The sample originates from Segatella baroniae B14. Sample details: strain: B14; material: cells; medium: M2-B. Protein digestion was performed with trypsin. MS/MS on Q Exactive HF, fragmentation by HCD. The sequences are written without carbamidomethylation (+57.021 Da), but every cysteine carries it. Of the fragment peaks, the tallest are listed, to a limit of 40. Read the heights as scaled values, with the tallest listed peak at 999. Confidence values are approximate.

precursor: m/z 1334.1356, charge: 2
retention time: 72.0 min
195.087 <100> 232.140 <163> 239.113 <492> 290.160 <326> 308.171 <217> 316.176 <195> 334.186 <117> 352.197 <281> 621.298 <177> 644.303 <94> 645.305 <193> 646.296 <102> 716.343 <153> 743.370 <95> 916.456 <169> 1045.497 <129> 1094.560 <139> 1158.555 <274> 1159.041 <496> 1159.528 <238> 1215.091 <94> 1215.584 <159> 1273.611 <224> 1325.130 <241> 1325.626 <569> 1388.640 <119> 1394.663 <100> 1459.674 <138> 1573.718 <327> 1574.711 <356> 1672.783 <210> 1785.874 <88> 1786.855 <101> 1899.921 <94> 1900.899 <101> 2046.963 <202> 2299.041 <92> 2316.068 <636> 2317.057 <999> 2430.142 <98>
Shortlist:
1. HTIPGDFNLVNADEVESLAGGNANGR 99%
Formula: C112H175N35O41 | Mass error: -4.4 ppm | Bond coverage: 15 of 25 | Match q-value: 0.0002 | Taxon: Segatella baroniae | Neutral mass: 2666.257 Da
What each peak is:
m/z 232.140: y2+
m/z 239.113: b2+
m/z 334.186: b3-H2O+
m/z 352.197: b3+
m/z 621.298: b6+
m/z 644.303: int. PGDFNL
m/z 645.305: y7+
m/z 716.343: y8+
m/z 916.456: y10+
m/z 1045.497: y11+
m/z 1094.560: b10+
m/z 1215.091: y24++
m/z 1215.584: y24++ isotope
m/z 1273.611: y13+
m/z 1325.130: precursor-H2O++
m/z 1325.626: precursor-NH3++
m/z 1388.640: y14+
m/z 1394.663: b13+
m/z 1459.674: y15+
m/z 1573.718: y16+
m/z 1574.711: y16+ isotope
m/z 1672.783: y17+
m/z 1785.874: y18+
m/z 1899.921: y19+
m/z 2046.963: y20+
m/z 2299.041: y23-NH3+
m/z 2316.068: y23+
m/z 2317.057: y23+ isotope